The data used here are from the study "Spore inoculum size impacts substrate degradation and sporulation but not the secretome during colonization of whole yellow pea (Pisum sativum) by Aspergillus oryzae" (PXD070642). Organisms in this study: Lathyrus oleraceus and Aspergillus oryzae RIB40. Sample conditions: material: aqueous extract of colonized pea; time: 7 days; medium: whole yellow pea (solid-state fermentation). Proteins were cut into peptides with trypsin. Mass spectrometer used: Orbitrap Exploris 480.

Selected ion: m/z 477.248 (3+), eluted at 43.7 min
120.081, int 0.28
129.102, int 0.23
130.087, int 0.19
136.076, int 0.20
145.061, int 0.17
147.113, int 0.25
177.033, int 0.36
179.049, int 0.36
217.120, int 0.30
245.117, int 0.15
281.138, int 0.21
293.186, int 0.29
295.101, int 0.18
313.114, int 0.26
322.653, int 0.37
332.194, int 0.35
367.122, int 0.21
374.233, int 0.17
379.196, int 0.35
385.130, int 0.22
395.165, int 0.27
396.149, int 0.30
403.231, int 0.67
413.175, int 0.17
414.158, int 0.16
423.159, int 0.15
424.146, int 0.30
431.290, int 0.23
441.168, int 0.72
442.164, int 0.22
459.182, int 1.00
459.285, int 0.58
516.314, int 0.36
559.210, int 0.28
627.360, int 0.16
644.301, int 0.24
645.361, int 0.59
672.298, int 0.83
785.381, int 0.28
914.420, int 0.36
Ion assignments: y1 +K (147.113) | y3 +GQ (332.194) | y4 +A (403.231) | y5 +I (516.314) | y6 +E (645.361) | b5 (559.210) | b6 +L (672.298) | b7 +I (785.381) | b8 +E (914.420) | y1-H2O (129.102) | y1-NH3 (130.087) | a2 (145.061) | a6 (644.301)
Candidate peptides:
#1 GDDRDLIEIAGQK, 99%
Modifications: none | Elemental formula: C59H100N18O23 | Calculated mass: 1428.7209 Da | Share of listed intensity explained: 37% | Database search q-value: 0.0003 | From protein: Alkaline phosphatase (AO090120000280, Q2U6D9) | Position in protein: 255-267 | Taxon: Aspergillus oryzae | Observed mass: 1428.722 Da